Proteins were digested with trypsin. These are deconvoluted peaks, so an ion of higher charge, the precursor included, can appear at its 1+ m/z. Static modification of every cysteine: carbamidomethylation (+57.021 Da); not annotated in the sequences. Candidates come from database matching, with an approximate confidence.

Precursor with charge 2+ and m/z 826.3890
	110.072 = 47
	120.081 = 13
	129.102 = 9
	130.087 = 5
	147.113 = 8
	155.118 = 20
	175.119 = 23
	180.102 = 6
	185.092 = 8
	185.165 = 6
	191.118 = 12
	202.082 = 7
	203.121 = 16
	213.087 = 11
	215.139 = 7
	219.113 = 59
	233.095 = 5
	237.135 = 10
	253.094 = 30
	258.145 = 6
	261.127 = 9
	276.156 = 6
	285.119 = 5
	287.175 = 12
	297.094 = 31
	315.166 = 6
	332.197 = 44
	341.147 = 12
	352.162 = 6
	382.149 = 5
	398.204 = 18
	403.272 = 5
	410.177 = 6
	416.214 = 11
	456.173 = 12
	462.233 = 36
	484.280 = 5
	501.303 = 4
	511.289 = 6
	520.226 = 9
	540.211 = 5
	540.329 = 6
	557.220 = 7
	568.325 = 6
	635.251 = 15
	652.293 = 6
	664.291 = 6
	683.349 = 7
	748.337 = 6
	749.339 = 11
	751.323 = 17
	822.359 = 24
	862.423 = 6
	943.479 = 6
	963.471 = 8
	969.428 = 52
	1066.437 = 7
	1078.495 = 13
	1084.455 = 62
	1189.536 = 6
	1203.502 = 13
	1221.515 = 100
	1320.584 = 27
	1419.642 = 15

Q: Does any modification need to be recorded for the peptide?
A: Modifications to report: none.

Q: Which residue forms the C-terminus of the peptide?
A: It is arginine (R).

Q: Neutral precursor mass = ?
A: A neutral mass of 1650.763 Da follows from (m/z − 1.00728) × 2.

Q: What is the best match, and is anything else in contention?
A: FALVHDFASSDSAER
Certainty: very high, 99%

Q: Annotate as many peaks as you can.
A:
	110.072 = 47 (imm. H)
	120.081 = 13 (imm. F)
	129.102 = 9 (none)
	130.087 = 5 (none)
	147.113 = 8 (none)
	155.118 = 20 (none)
	175.119 = 23 (y1)
	180.102 = 6 (none)
	185.092 = 8 (none)
	185.165 = 6 (none)
	191.118 = 12 (a2)
	202.082 = 7 (none)
	203.121 = 16 (none)
	213.087 = 11 (none)
	215.139 = 7 (none)
	219.113 = 59 (b2)
	233.095 = 5 (none)
	237.135 = 10 (internal VH)
	253.094 = 30 (internal HD)
	258.145 = 6 (none)
	261.127 = 9 (none)
	276.156 = 6 (none)
	285.119 = 5 (none)
	287.175 = 12 (none)
	297.094 = 31 (none)
	315.166 = 6 (none)
	332.197 = 44 (b3)
	341.147 = 12 (none)
	352.162 = 6 (internal VHD)
	382.149 = 5 (none)
	398.204 = 18 (none)
	403.272 = 5 (none)
	410.177 = 6 (none)
	416.214 = 11 (none)
	456.173 = 12 (none)
	462.233 = 36 (y4)
	484.280 = 5 (none)
	501.303 = 4 (none)
	511.289 = 6 (none)
	520.226 = 9 (none)
	540.211 = 5 (none)
	540.329 = 6 (a5)
	557.220 = 7 (none)
	568.325 = 6 (b5)
	635.251 = 15 (none)
	652.293 = 6 (none)
	664.291 = 6 (y6)
	683.349 = 7 (b6)
	748.337 = 6 (none)
	749.339 = 11 (none)
	751.323 = 17 (y7)
	822.359 = 24 (y8)
	862.423 = 6 (none)
	943.479 = 6 (none)
	963.471 = 8 (none)
	969.428 = 52 (y9)
	1066.437 = 7 (y10-H2O)
	1078.495 = 13 (none)
	1084.455 = 62 (y10)
	1189.536 = 6 (none)
	1203.502 = 13 (y11-H2O)
	1221.515 = 100 (y11)
	1320.584 = 27 (y12)
	1419.642 = 15 (none)

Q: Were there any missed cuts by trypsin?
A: None.

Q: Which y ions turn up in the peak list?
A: y1, y4, y6, y7, y8, y9, y10, y11 and y12.